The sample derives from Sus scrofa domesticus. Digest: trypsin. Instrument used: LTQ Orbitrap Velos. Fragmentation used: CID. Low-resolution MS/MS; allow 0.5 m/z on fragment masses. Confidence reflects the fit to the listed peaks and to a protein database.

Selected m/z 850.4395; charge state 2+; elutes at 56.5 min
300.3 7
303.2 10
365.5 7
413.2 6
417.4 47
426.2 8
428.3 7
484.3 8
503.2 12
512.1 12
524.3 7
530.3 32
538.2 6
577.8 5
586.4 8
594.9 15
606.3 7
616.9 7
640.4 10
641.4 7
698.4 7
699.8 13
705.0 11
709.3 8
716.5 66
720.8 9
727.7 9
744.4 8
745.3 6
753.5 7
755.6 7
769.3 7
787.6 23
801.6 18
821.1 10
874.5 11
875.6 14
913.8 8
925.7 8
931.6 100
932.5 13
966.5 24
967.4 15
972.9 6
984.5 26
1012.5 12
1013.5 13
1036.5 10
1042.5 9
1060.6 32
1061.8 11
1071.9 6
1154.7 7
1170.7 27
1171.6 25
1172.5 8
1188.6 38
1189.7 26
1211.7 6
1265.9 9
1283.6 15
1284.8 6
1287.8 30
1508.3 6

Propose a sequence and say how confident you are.
VLAEVQEGSAWINQR, 99%

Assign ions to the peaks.
303.2 (y2); 413.2 (b4); 417.4 (y3); 484.3 (a5); 530.3 (y4); 594.9 (y10++); 640.4 (b6); 698.4 (y5-H2O); 716.5 (y5); 744.4 (y13++); 787.6 (y6); 874.5 (y7); 931.6 (y8); 932.5 (y8 isotope); 966.5 (b10-H2O); 967.4 (b10-H2O isotope); 984.5 (b10); 1042.5 (y9-H2O); 1060.6 (y9); 1170.7 (b11); 1171.6 (b11 isotope); 1188.6 (y10); 1189.7 (y10 isotope); 1265.9 (b12-H2O); 1283.6 (b12); 1284.8 (b12 isotope); 1287.8 (y11)

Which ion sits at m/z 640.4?
You are looking at b6 at m/z 640.4, which corresponds to the first 6 residues (VLAEVQ), charge 1+.

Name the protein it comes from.
Cystatin LXN-type domain-containing protein (A0A8D1V2U2), residues 83 to 97 (other genes whose proteins hold it: 5).

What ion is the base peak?
m/z 931.6 = y8; the last 8 residues (GSAWINQR), charge 1+.